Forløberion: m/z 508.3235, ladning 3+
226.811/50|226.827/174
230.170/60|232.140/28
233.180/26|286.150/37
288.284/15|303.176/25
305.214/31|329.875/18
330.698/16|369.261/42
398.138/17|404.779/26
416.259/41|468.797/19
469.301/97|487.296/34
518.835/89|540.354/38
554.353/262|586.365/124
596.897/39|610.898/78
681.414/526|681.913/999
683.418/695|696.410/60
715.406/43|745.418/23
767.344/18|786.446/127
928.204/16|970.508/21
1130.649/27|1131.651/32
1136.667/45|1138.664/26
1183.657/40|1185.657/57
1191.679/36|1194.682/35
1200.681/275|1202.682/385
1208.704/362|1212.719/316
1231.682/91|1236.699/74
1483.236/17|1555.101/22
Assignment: (+304.21)-K(+304.21)AEVAIAGR, secure
Chemical formula: C55[13C]14H121N15[15N]4O18
Monoisotopic mass: 1521.9488 Da
Mass error: -0.1 ppm
Intensity explained: 19%
Cleavages seen: 7 of 8
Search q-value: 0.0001
Source protein: Probable GTP-binding protein EngB (engB, Q6MPP2)
Peak annotations:
232.14 y2
303.18 y3
416.26 y4
487.30 y5
586.37 y6
715.41 y7
786.45 y8
369.26 b1 2+
404.78 b2 2+
469.30 b3 2+
518.84 b4 2+
554.35 b5 2+
610.90 b6 2+
286.15 y3-NH3
305.21 cleaved tag

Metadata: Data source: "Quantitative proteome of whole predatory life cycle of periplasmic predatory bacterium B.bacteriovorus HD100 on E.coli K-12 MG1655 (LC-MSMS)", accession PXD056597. Organism: Bdellovibrio bacteriovorus HD100. Recorded for this sample: strain: HD100 and K-12 MG1655; material: cell pellet; genotype: wild type; medium: Ca/HEPES buffer. Digestion protease: trypsin. These spectra were measured on Orbitrap Fusion Lumos.